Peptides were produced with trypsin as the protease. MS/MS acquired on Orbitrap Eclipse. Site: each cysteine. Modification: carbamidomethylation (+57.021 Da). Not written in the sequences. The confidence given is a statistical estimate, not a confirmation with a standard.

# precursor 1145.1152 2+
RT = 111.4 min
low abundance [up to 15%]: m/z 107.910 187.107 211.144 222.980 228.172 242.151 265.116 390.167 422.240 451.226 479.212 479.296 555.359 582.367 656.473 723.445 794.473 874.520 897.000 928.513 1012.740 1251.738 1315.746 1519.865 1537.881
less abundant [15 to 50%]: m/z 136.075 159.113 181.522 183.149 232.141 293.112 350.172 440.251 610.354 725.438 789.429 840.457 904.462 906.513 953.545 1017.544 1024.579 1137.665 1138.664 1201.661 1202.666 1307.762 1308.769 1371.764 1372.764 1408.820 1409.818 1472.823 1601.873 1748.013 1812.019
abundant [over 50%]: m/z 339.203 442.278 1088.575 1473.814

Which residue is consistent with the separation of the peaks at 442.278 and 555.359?
The spacing comes out at 113.081. That corresponds to leucine or isoleucine (L/I), residue mass 113.084.

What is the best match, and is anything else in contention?
SVYEPLQTGLIAIDSM(ox)IPIGR (confident, 99%)

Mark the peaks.
Imm-Y at 136.075; a2 at 159.113; b2 at 187.107; y2 at 232.141; int. PLQ at 339.203; b3 at 350.172; int. YEP at 390.167; int. PLQT at 440.251; y4 at 442.278; b4 at 479.212; y5 at 555.359; int. PLQTGL at 610.354; y7 at 789.429; y8-CH4SO at 840.457; y17-H2O++ at 897.000; y8 at 904.462; y9-CH4SO at 953.545; y9 at 1017.544; y10-CH4SO at 1024.579; b10 at 1088.575; y11-CH4SO at 1137.665; y11-CH4SO 13C at 1138.664; b11 at 1201.661; b11 13C at 1202.666; y13-CH4SO at 1307.762; y13 at 1371.764; y14-CH4SO at 1408.820; y14 at 1472.823